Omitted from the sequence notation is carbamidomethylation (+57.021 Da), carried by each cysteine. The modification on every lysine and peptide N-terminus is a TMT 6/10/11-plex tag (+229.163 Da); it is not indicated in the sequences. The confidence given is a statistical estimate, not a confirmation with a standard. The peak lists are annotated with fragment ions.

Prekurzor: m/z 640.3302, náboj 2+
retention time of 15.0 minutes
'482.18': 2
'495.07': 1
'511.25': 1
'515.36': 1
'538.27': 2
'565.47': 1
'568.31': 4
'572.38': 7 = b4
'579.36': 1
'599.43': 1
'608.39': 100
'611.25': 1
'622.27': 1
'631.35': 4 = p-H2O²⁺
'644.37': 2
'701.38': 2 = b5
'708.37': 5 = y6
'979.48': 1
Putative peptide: AVGDEM[+15.9949]GTVR [0.90]
Theoretical neutral mass: 1278.6441 Da | Bonds covered: 2 of 9 | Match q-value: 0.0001 | Source protein: Serine/threonine-protein kinase 4 (STK4, Q13043) | Location: 333-342 | Order not fixed by the main ion series: A1-D4, M6-R10

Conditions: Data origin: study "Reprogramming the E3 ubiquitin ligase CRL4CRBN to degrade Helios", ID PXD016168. Organism(s): Homo sapiens. Sample conditions: run type: fraction series; strain: Jurkat; material: cells; health: T-cell acute lymphoblastic leukemia cell line; time: 4 hours; tmt channels: vehicle (DMSO) x3, ALV1 1 µM, ALV2 1 µM; fraction: 8. Proteins were proteolysed with trypsin. Fragmentation was carried out by CID, with Orbitrap Fusion Lumos as the instrument. The fragment scans are low resolution (about ±0.5 m/z).